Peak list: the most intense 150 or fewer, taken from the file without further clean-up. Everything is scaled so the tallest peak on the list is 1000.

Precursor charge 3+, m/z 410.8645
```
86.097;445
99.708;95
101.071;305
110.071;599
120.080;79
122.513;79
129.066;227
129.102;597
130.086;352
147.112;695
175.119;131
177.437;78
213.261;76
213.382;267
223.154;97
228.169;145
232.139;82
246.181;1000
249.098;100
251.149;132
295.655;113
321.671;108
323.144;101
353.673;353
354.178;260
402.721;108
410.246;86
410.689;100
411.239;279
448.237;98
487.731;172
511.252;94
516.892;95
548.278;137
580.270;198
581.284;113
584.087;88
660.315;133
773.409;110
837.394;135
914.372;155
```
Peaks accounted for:
- y(1) +K, 147.112
- y(2) +V, 246.181
- y(4) +SD, 448.237
- y(7) +IM[+15.9949]E, 837.394
- y(8)++ +H, 487.731
- y(10)++ +GQ, 580.270
- b(2) +AG, 129.066
- y(1)-H2O, 129.102
- y(1)-NH3, 130.086
- y(2)-H2O, 228.169
- y(6)-CH4SO, 660.315
- a(2), 101.071
- int. HI-CO, 223.154
- int. HI, 251.149
- int. GQH, 323.144
- immonium L/I, 86.097
- immonium H, 110.071
Ranked matches:
1) AGQHIM[+15.9949]ESDVK (very strong, 99%)
Modified residues: oxidation on M6 | Molecular formula: C50H83N15O19S | Theoretical neutral mass: 1229.5710 Da | Mass error: +0.5 ppm | Explained intensity: 63% | Measured neutral mass: 1229.572 Da | Residues whose order the peaks leave open: I5-E7, S8-D9

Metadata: The sample originates from Maribacter sp. MAR_2009_72. Conditions of this sample: strain: MAR_2009_72 (DSM 29384); material: cells; medium: HaHa_100V with 0.3 g/L casamino acids; treatment: galactose; dose: 2 g/L; time: harvest at OD600 0.25. The digestion used trypsin. Instrument = Q Exactive HF; fragmentation = HCD.